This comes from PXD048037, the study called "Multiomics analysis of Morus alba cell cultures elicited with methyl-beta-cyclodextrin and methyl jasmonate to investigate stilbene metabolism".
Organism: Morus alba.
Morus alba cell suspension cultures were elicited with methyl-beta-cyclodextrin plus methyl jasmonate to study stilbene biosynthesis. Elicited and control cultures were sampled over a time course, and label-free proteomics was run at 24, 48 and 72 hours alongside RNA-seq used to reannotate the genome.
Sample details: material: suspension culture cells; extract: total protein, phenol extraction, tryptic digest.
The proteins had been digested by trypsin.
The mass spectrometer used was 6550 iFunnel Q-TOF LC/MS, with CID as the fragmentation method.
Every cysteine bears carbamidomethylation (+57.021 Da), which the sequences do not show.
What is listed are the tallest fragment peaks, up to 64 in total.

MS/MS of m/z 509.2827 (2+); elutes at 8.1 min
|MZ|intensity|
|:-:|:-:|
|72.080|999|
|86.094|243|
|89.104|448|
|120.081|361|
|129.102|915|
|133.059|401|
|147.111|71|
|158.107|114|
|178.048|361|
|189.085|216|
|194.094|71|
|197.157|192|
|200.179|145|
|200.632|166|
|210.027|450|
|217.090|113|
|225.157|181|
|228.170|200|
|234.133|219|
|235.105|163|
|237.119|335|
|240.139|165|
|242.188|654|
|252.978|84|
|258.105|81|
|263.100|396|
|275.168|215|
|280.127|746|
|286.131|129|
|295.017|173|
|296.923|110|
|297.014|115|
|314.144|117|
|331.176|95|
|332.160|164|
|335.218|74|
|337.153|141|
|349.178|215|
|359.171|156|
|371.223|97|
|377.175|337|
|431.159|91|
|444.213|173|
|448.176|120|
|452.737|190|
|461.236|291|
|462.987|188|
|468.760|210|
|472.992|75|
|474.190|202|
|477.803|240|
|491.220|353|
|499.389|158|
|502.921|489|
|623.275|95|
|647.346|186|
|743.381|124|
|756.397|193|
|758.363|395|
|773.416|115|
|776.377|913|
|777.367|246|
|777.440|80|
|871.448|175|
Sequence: LKESVGEGAK
Reliability: 0.98
Alternatives: none
Modified residues: none
Molecular formula: C43H76N12O16
Calculated monoisotopic mass: 1016.5502 Da
Source protein: Stress-response A/B barrel domain-containing protein (L484_027359, W9QUV7)
Position in protein: 127-136
Fragment annotation: 147.111 -> y1 | 275.168 -> y3 | 461.236 -> y5 | 647.346 -> y7 | 776.377 -> y8 | 452.737 -> y9++ | 242.188 -> b2 | 371.223 -> b3 | 743.381 -> b7 | 871.448 -> b9 | 129.102 -> y1-H2O | 444.213 -> y5-NH3 | 758.363 -> y8-H2O | 225.157 -> b2-NH3 | 258.105 -> int. EGA | 72.080 -> V immonium | 86.094 -> L/I immonium